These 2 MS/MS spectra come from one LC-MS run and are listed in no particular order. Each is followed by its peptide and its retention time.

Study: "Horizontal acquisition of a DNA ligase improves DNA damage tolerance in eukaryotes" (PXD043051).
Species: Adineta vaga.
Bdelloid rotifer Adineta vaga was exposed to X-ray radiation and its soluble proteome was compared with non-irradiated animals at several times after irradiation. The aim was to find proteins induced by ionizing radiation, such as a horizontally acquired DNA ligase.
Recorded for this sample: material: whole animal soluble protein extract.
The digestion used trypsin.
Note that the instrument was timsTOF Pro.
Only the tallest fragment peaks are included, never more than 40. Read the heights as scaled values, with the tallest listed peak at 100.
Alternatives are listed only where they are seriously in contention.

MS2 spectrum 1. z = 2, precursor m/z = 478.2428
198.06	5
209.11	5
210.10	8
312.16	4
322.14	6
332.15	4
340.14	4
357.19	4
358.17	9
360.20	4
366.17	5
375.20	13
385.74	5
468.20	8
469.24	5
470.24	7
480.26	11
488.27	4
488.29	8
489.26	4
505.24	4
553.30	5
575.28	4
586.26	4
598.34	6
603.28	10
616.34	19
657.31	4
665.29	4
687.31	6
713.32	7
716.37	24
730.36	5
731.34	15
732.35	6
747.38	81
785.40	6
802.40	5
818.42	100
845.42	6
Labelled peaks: y(3) +AER 375.20 | y(4) +I 488.29 | y(5) +Q 616.34 | y(6) +M 747.38 | y(7) +A 818.42 | b(2) +HA 209.11 | b(3) +M 340.14 | b(4) +Q 468.20 | y(3)-H2O 357.19 | y(3)-NH3 358.17 | y(5)-H2O 598.34 | y(6)-NH3 730.36 | b(3)-H2O 322.14 | p-H2O²⁺ 469.24
Candidate: HAMQIAER
Match confidence: secure, 99%
Competing matches: -
Recorded at 6.4 min

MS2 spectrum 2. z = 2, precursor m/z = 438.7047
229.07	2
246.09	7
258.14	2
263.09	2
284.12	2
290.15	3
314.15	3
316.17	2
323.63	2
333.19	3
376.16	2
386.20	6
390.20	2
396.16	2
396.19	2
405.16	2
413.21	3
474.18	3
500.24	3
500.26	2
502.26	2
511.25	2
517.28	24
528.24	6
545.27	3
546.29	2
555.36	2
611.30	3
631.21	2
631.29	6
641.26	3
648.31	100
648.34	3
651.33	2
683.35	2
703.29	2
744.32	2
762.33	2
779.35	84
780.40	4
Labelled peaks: y(2) +DR 290.15 | y(4) +NI 517.28 | y(5) +M 648.31 | y(6) +M 779.35 | b(4) 474.18 | y(3)-NH3 386.20 | y(5)-NH3 631.29 | y(6)-NH3 762.33 | int MN 246.09 | int MM 263.09
Candidate: PMMNIDR
Match confidence: secure, 99%
Competing matches: -
Recorded at 68.2 min